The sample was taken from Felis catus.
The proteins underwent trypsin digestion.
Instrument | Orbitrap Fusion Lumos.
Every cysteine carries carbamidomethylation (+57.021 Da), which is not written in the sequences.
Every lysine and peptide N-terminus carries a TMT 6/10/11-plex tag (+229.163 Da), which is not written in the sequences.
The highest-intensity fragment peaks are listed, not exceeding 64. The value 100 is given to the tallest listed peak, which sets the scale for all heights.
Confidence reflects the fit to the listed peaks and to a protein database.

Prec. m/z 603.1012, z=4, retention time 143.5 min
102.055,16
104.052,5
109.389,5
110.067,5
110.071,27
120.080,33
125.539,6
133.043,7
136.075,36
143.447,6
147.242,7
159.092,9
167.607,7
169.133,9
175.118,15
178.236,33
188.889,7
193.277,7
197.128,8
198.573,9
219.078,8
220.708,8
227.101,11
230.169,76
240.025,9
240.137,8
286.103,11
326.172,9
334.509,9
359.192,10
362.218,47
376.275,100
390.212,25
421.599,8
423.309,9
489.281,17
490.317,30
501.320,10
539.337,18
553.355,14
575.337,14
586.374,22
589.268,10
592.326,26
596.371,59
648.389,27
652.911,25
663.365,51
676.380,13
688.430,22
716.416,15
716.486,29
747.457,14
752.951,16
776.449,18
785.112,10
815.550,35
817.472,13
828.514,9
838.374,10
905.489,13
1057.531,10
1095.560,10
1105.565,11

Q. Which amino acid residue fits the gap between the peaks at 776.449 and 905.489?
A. The peaks are 129.040 apart, matching glutamate (E) with residue mass 129.043.

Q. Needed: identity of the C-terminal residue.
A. Lysine [K].

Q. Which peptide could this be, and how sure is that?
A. AYQALEEALSEEIKK
Conf.: 99%

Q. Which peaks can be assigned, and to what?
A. 102.055 (imm E), 136.075 (imm Y), 230.169 (whole tag), 376.275 (y1), 592.326 (b3), 596.371 (y6++), 652.911 (y7++), 663.365 (b4), 688.430 (y8++), 752.951 (y9++), 776.449 (b5), 817.472 (y10++), 905.489 (b6), 1105.565 (b8)

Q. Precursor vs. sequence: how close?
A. -0.6 ppm, based on a calculated m/z of 603.1016.

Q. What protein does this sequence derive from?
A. guanylate kinase (GUK1, A0ABI7ZRL9), residues 277 to 291.

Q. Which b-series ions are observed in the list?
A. b3, b4, b5, b6 and b8.

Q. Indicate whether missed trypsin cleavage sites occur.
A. missed=1; after K14.